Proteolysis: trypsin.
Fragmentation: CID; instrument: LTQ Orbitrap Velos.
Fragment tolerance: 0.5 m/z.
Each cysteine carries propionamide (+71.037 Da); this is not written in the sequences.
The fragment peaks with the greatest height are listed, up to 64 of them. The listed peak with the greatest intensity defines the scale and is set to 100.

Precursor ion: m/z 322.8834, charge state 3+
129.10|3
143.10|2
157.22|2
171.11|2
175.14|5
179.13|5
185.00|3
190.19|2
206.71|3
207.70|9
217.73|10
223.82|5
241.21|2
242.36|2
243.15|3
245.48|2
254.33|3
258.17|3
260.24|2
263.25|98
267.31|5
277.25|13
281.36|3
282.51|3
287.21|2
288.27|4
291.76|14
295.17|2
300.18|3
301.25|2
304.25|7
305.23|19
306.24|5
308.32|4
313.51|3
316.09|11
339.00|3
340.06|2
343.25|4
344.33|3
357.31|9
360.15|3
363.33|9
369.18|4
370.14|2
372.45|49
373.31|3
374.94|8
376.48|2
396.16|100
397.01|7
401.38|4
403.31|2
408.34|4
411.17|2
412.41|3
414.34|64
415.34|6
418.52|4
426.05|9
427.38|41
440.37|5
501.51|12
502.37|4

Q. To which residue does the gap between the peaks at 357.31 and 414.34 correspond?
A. With a residue mass of 57.02, glycine (G) matches the gap of 57.03.

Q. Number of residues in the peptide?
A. Peptide length = 9 residues.

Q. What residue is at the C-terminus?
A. K, lysine.

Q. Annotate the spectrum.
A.
207.70: y4^2
260.24: y2
277.25: b5^2
343.25: b3
357.31: y3
363.33: y7^2
414.34: y4
415.34: y4 13C
427.38: y8^2
440.37: b4

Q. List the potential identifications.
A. {"IKTPIGPLK": "99%"}

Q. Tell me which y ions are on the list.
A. y2, y3, y4, y7 and y8.